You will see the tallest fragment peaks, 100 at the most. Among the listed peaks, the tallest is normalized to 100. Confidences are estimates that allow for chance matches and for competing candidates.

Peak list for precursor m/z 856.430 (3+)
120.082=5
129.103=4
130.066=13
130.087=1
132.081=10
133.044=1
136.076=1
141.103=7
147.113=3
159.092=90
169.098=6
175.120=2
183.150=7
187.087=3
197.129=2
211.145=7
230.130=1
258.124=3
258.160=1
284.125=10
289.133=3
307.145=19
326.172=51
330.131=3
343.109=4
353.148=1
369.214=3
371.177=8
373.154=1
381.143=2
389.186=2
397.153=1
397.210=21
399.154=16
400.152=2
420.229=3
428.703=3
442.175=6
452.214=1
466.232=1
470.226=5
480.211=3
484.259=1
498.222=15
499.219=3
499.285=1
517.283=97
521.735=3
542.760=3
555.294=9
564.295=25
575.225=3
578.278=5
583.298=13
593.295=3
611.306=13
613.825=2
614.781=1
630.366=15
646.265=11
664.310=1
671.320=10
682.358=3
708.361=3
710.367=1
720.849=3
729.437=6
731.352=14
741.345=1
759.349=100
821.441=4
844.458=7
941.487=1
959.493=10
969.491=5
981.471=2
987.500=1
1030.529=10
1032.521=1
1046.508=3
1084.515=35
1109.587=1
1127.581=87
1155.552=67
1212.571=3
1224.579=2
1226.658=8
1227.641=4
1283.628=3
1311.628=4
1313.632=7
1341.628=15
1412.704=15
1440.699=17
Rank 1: RC[+57.0215]EEAIPLDAWVPADDVLPLC[+57.0215]K 0.99
Modifications: carbamidomethylation on C2 and carbamidomethylation on C21
Intensity explained: 88%
Bond coverage: 18 of 21
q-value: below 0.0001
Measured neutral mass: 2566.268 Da
Stretches of unproven order: R1-E4
Interpreted peaks: 759.349 b6 | 517.283 y4 | 159.092 immonium W | 1127.581 y10 | 1155.552 b10 | 326.172 int PLD | 1084.515 b9 | 564.295 y10²⁺ | 397.210 int PLDA | 307.145 y2 | 1440.699 b12 | 399.154 int PADD | 498.222 int PADDV | 1341.628 b11 | 1412.704 a12 | 630.366 y5 | 731.352 a6 | 611.306 int PADDVL | 646.265 b5 | 959.493 y8 | 1030.529 y9 | 671.320 b11²⁺ | 284.125 int PAD | 555.294 y10-H2O²⁺ | 371.177 b6-H2O²⁺ | 1226.658 y11 | 183.150 int IP-CO | 141.103 int PA-CO | 844.458 y7 | 1313.632 a11 | 211.145 int IP | 729.437 y6 | 169.098 int PA | 969.491 b8 | 578.278 b10²⁺ | 129.103 y1-H2O | 147.113 y1 | 575.225 b4 | 428.703 b7²⁺ | 289.133 y2-H2O | 542.760 b9²⁺ | 420.229 y3 | 258.124 int AW | 682.358 int PLDAWV | 720.849 b12²⁺ | 330.131 int EEA | 613.825 y11²⁺ | 197.129 int VP | 130.087 y1-NH3 | 133.044 immonium C(cam) | 941.487 y8-H2O | 373.154 int DAW | 230.130 int AW-CO | 741.345 b6-H2O | 484.259 int LPLC[+57.0215]

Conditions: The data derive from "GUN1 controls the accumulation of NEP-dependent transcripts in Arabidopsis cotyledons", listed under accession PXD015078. The sample comes from Arabidopsis thaliana. Sample details: strain: Col-0; genotype: wild type; material: seedlings (cotyledons); treatment: none (no lincomycin); time: 6 days after sowing; extract: soluble protein fraction. Proteins were subjected to digestion with trypsin. Acquisition instrument: Q Exactive.